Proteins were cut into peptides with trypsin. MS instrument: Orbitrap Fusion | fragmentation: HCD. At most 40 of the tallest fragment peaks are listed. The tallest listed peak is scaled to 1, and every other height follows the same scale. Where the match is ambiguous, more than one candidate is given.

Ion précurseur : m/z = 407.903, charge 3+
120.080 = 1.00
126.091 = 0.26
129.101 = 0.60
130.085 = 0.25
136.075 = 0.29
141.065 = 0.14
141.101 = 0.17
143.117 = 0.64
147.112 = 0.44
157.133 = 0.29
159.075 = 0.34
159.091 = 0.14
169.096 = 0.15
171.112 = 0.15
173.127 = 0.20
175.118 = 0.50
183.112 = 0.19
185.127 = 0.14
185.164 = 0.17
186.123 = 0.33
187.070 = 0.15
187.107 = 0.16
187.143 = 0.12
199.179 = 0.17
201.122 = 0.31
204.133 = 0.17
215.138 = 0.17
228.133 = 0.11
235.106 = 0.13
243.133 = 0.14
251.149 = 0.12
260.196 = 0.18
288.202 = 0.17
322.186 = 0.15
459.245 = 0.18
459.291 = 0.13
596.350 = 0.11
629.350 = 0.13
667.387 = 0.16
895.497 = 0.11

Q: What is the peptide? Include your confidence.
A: {"LNVDIAHAQLK": "secure, 99%"}

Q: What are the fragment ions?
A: 129.10 = y1-H2O, 130.09 = y1-NH3, 147.11 = y1, 228.13 = b2, 260.20 = y2, 459.29 = y4, 596.35 = y5, 667.39 = y6, 895.50 = y8